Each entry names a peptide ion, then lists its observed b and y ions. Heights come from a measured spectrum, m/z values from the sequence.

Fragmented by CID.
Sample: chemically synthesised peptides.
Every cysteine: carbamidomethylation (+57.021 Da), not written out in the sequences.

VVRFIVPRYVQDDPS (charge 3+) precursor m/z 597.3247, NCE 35
178.13/1 (b3²⁺)
199.14/1 (b2)
203.10/12 (y2)
308.20/1 (b5²⁺)
318.13/1 (y3)
355.25/1 (b3)
357.74/2 (b6²⁺)
406.26/1 (b7²⁺)
433.16/1 (y4)
484.31/3 (b8²⁺)
490.23/1 (y8²⁺)
502.31/1 (b4)
538.75/2 (y9²⁺)
561.22/3 (y5)
565.85/2 (b9²⁺)
588.29/5 (y10²⁺)
615.38/9 (b10²⁺)
615.40/9 (b5)
660.28/1 (y6)
679.41/6 (b11²⁺)
714.47/1 (b6)
718.36/1 (y12²⁺)
736.92/10 (b12²⁺)
794.44/100 (b13²⁺)
811.52/1 (b7)
823.35/1 (y7)
842.96/1 (b14²⁺)
845.95/1 (y14²⁺)
967.62/1 (b8)
979.45/1 (y8)
1076.50/1 (y9)
1175.57/1 (y10)

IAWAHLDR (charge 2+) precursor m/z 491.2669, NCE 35
175.12/7 (y1)
185.13/7 (b2)
270.65/13 (y4²⁺)
290.15/5 (y2)
290.16/5 (b5²⁺)
306.17/3 (y5²⁺)
346.70/1 (b6²⁺)
371.21/12 (b3)
399.21/100 (y6²⁺)
403.23/13 (y3)
404.21/2 (b7²⁺)
434.72/41 (y7²⁺)
442.24/9 (b4)
540.29/41 (y4)
579.30/6 (b5)
611.33/35 (y5)
692.39/5 (b6)
797.41/32 (y6)
807.41/10 (b7)
868.44/5 (y7)

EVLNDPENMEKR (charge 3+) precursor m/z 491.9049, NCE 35
152.11/1 (y2²⁺)
175.12/16 (y1)
216.63/2 (y3²⁺)
229.12/5 (b2)
282.15/1 (y4²⁺)
303.21/1 (y2)
339.17/5 (y5²⁺)
342.20/2 (b3)
403.69/2 (y6²⁺)
452.22/64 (y7²⁺)
456.25/3 (b4)
509.73/69 (y8²⁺)
563.30/2 (y4)
566.76/100 (y9²⁺)
571.27/4 (b5)
623.30/38 (y10²⁺)
650.30/27 (b11²⁺)
668.33/1 (b6)
677.34/1 (y5)
797.37/1 (b7)
806.38/1 (y6)
911.41/1 (b8)
1018.46/1 (y8)
1042.45/1 (b9)
1171.49/1 (b10)